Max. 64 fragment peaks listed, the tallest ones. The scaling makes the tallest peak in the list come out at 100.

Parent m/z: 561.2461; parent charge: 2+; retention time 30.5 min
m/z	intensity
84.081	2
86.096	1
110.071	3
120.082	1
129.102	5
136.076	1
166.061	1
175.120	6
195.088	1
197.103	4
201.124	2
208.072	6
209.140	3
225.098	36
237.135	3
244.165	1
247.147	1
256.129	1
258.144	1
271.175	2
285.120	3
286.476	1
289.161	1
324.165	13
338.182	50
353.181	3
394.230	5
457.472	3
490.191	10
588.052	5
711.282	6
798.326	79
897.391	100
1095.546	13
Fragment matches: 175.120 y1 +R; 338.182 y2 +Y; 798.326 y6; 897.391 y7 +V; 225.098 b2 +SH; 324.165 b3 +V; 197.103 a2; 209.140 int HV-CO; 237.135 int HV; 110.071 imm(H); 136.076 imm(Y)
Candidate: SHVSEEDYR, 99%
Chemical formula: C46H68N14O19
Theoretical neutral mass: 1120.4785 Da
Precursor mass error: -0.8 ppm
Neutral mass: 1120.478 Da
Residues the ladder does not order: S1-H2, S4-D7

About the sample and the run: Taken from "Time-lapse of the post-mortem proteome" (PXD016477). The sample was taken from Mus musculus. The sample: strain: CBB6F1; material: mandible (dentary); genotype: wild type; treatment: post-mortem at 21 °C; time: 24 h post-mortem. The proteins underwent trypsin digestion. The instrument used was Q Exactive.